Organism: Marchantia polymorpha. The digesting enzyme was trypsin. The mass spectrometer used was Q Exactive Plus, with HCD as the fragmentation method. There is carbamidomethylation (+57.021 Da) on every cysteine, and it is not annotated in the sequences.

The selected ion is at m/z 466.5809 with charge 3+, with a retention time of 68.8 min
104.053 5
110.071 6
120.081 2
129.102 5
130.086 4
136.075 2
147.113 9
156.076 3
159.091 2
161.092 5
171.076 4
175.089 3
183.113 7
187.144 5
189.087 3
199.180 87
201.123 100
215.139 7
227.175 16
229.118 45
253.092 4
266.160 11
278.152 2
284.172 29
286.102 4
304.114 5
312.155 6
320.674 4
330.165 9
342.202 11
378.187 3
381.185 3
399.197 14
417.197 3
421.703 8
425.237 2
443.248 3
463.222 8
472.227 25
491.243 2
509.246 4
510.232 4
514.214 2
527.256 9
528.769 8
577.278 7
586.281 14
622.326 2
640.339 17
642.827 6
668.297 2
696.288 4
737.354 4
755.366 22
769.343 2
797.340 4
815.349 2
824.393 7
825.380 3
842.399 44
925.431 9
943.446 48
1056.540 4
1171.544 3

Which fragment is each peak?
110.071: immonium H; 129.102: y1-H2O; 130.086: y1-NH3; 147.113: y1; 161.092: internal TS-CO; 171.076: internal TS-H2O; 187.144: internal LT-CO; 189.087: internal TS; 199.180: a2; 201.123: internal LD-CO; 215.139: internal LT; 227.175: b2; 229.118: internal LD; 253.092: internal DH; 266.160: y2-H2O; 284.172: y2; 286.102: internal TSD-H2O; 304.114: internal TSD; 312.155: internal DLT-H2O; 320.674: y5(2+); 330.165: internal DLT; 342.202: b3; 378.187: y6(2+); 381.185: y3-H2O; 399.197: y3; 417.197: internal DLTS; 421.703: y7(2+); 443.248: internal LDLT; 463.222: y8-H2O(2+); 472.227: y8(2+); 509.246: y4-H2O; 510.232: y4-NH3; 527.256: y4; 528.769: y9(2+); 577.278: y10-H2O(2+); 586.281: y10(2+); 622.326: y5-H2O; 640.339: y5; 642.827: y11(2+); 737.354: y6-H2O; 755.366: y6; 824.393: y7-H2O; 825.380: y7-NH3; 842.399: y7; 925.431: y8-H2O; 943.446: y8; 1056.540: y9

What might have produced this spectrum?
LLDLTSDLQDHK
Conf.: firm, 99%

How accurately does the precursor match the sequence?
That is an error of +0.8 ppm, since the calculated m/z is 466.5805.

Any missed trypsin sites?
Zero missed sites.

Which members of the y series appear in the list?
y1, y2, y3, y4, y5, y6, y7, y8, y9, y10 and y11.

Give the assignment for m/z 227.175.
That peak, m/z 227.175, is b2: the first 2 residues (LL), charge 1+.